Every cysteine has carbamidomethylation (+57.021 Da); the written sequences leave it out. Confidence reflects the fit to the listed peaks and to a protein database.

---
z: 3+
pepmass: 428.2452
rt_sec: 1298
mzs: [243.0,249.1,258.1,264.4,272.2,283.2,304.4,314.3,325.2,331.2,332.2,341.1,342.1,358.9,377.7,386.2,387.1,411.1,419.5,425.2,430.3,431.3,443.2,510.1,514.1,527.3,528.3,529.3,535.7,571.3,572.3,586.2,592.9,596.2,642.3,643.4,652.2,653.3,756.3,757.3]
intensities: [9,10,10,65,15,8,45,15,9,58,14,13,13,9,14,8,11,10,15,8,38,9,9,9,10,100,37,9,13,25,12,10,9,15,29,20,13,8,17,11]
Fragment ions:
331.2: y3
430.3: y4
527.3: y5
264.4: y5++
243.0: b2
342.1: b3
443.2: b4
571.3: b6
642.3: b7
756.3: b8
425.2: b4-H2O
431.3: y4 isotope
528.3: y5 isotope
572.3: b6 isotope
Suggested sequence: KNVTAGANPVGVR (near certain)
Error: -1.2 ppm | Cleavages seen: 8 of 12 | Neutral mass: 1281.714 Da | Specificity: one end was not made by the enzyme | Order not shown by the fragments: K1-N2, A5-G6, G11-R13

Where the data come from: Organism: Bacillus subtilis subsp. subtilis NCIB 3610 = ATCC 6051 = DSM 10. Experimental condition: strain: NCIB 3610; material: pellicle biofilm cells; time: 28 h. Digest: trypsin. The method of fragmentation was HCD. Low-resolution MS/MS; allow 0.5 m/z on fragment masses.